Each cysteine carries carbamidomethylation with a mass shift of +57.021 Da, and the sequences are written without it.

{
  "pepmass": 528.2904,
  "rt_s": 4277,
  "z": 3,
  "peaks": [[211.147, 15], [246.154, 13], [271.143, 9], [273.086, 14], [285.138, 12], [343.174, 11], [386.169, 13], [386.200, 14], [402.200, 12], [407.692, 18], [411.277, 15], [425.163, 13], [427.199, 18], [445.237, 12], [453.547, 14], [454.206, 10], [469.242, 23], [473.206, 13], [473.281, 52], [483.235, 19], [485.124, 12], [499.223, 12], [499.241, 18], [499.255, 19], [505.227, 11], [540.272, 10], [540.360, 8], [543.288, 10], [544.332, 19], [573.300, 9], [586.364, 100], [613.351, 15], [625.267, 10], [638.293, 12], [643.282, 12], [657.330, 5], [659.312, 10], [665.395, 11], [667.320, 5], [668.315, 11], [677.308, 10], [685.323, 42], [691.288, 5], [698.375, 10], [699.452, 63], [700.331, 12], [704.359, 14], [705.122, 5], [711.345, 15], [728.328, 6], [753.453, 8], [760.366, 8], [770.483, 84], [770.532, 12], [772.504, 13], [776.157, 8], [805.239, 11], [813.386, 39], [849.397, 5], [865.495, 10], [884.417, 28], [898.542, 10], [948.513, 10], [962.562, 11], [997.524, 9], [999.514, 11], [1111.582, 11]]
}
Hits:
* KGESPWQALLLNAR	near certain, 99%
Modified residues: none | Source protein: Vitamin K-dependent protein C (proca, A0A8D0DA36) | Position in protein: 203-216 | Order not shown by the fragments: K1-S4, L11-N12, A13-R14
Peak identities: 586.364 is y5 | 770.483 is y7 | 699.452 is y6 | 473.281 is y4 | 685.323 is b6 | 813.386 is b7 | 884.417 is b8 | 483.235 is PWQA internal | 499.255 is b5 | 246.154 is y2 | 402.200 is b4 | 668.315 is b6-NH3 | 343.174 is b6 2+ | 898.542 is y8 | 997.524 is b9 | 753.453 is y7-NH3 | 667.320 is b6-H2O | 657.330 is a6

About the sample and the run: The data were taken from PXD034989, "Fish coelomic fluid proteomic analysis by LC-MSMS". Proteins were subjected to digestion with trypsin. Mass spectrometer used: timsTOF Pro.